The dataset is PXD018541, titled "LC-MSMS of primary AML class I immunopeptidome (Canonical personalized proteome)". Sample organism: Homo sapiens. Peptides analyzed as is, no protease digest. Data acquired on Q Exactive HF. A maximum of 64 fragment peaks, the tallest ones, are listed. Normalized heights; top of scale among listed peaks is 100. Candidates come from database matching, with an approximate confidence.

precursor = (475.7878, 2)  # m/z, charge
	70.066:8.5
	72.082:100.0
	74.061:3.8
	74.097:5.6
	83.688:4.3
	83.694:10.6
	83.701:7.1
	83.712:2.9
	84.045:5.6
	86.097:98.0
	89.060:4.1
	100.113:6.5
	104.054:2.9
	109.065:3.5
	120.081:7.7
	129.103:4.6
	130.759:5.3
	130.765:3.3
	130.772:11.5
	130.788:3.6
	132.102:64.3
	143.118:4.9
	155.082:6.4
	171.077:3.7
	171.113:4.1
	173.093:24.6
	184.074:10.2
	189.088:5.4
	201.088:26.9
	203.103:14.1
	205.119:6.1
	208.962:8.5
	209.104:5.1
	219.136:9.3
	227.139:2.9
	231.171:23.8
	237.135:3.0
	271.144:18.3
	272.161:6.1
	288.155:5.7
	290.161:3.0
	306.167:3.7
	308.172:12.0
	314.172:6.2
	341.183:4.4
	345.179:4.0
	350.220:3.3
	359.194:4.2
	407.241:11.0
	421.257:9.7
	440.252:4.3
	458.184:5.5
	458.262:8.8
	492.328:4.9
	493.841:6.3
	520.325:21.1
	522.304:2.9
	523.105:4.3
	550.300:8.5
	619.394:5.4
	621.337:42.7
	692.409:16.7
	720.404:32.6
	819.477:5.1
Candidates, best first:
1. AELVHAVVL, 0.99
PTMs: none
Molecular formula: C44H75N11O12
Calculated monoisotopic mass: 949.5597 Da
Mass error: +1.5 ppm
Bond coverage: 6 of 8
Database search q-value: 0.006
Protein match: Sestrin-1 (SESN1, Q9Y6P5)
Location: 197-205
Neutral mass: 949.561 Da
Ions assigned: V immonium 72.082, E-H2O immonium 84.045, L/I immonium 86.097, y1 132.102, AV-CO internal 143.118, AV internal 171.113, a2 173.093, b2 201.088, HA internal 209.104, y2 231.171, VH internal 237.135, VHA internal 308.172, b3 314.172, LVH internal 350.220, VHAV internal 407.241, LVHA internal 421.257, a5 522.304, b5 550.300, b6 621.337, a7 692.409, b7 720.404, b8 819.477